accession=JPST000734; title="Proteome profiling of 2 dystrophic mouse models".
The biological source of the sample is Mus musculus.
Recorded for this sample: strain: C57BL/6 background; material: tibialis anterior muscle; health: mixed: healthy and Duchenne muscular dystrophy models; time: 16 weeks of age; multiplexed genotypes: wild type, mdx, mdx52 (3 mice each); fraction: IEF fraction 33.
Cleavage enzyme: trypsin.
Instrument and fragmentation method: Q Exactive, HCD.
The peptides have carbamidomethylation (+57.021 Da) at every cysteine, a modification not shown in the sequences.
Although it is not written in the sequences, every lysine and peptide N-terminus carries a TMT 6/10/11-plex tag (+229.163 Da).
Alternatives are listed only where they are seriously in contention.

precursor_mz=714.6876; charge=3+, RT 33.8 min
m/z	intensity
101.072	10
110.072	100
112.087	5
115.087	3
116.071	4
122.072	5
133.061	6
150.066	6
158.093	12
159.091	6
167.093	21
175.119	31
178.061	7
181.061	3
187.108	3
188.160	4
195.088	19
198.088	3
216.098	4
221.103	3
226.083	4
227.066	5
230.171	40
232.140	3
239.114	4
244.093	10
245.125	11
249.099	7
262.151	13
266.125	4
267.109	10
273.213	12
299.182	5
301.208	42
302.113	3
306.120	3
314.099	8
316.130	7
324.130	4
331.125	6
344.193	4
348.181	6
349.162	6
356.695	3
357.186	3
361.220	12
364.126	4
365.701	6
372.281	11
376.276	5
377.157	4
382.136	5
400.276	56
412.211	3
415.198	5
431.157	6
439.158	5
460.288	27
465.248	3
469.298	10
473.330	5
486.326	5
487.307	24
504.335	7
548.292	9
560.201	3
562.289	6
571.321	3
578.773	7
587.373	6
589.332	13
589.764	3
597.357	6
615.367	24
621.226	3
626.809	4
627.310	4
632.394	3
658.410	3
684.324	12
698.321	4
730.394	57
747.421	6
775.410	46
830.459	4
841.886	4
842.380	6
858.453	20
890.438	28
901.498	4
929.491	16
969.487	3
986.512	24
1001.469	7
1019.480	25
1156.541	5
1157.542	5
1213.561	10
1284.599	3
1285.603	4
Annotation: y1 = 175.12; y2 = 262.15; y3 = 361.22; y4 = 460.29; y5 = 589.33; y6 = 775.41; y7 = 890.44; y8 = 1019.48; y9 = 1156.54; y9++ = 578.77; y10 = 1213.56; y11 = 1284.60; b1 = 301.21; b2 = 400.28; b3 = 487.31; b4 = 615.37; b5 = 730.39; b6 = 858.45; b7 = 929.49; b8 = 986.51; b9++ = 562.29; b10++ = 626.81; b11++ = 684.32; b13++ = 841.89; y1-NH3 = 158.09; y2-NH3 = 245.13; y3-NH3 = 344.19; y5-H2O = 571.32; y8-H2O = 1001.47; y12-NH3++ = 698.32; b3-H2O = 469.30; b4-H2O = 597.36; b8-NH3 = 969.49; a1 = 273.21; a2 = 372.28; a4 = 587.37; a6 = 830.46; a7 = 901.50; internal GH-CO = 167.09; internal VS = 187.11; internal GH = 195.09; internal SQ-H2O = 198.09; internal SQ = 216.10; internal HE-CO = 239.11; internal QD = 244.09; internal HE-H2O = 249.10; internal AGH = 266.13; internal HE = 267.11; internal DW = 302.11; internal GHE-H2O = 306.12; internal WE = 316.13; internal GHE = 324.13; internal SQD = 331.13; internal HED-H2O = 364.13; internal HED = 382.14; internal WEV = 415.20; internal EDW = 431.16; internal GHED = 439.16; internal EDWE = 560.20; imm Q = 101.07; imm H = 110.07; imm R-NH3 = 112.09; imm W = 159.09; whole tag = 230.17; b10++ isotope = 627.31; y9 isotope = 1157.54; y11 isotope = 1285.60
ID: AVSQDQAGHEDWEVVSR, probability 99%
Modified residues: only the fixed ones
Elemental formula: C88[13C]4H141N26[15N]O32
Share of listed intensity explained: 86%
Bonds covered: 16 of 16
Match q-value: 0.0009
Protein match: Starch-binding domain-containing protein 1 (Stbd1, Q8C7E7)
Position in protein: 177-193
Organism: Mus musculus